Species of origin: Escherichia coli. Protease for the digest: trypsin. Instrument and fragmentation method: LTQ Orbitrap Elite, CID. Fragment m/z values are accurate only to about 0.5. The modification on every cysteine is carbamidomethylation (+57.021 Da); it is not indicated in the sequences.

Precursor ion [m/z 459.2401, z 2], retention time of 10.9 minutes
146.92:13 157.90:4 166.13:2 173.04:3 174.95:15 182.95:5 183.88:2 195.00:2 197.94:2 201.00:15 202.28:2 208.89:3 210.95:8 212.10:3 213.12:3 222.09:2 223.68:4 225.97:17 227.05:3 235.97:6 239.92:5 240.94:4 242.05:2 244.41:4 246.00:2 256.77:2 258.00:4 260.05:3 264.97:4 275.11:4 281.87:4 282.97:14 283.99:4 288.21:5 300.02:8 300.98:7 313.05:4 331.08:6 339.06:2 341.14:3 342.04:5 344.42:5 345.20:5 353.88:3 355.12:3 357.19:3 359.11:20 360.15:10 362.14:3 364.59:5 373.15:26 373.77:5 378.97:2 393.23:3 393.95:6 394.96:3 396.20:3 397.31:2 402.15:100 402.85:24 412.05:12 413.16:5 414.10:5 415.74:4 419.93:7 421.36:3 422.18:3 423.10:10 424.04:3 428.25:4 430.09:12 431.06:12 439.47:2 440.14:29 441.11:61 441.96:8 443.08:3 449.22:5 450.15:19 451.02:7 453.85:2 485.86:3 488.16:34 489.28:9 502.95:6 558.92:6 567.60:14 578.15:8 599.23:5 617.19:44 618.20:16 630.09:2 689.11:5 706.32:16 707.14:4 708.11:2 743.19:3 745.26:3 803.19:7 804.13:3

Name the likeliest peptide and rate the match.
GDKEEAIR, probability 0.99

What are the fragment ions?
| m/z | ion |
|---|---|
| 173.04 | b2 |
| 174.95 | y1 |
| 282.97 | b3-H2O |
| 300.02 | y5-H2O++ |
| 341.14 | y3-H2O |
| 359.11 | y3 |
| 373.15 | y6++ |
| 412.05 | b4-H2O |
| 430.09 | b4 |
| 450.15 | p-H2O++ |
| 488.16 | y4 |
| 489.28 | y4 M+1 |
| 599.23 | y5-H2O |
| 617.19 | y5 |
| 618.20 | y5 M+1 |
| 630.09 | b6 |
| 743.19 | b7 |

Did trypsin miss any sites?
1 left uncut: after K3.

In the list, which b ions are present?
b2, b4, b6 and b7.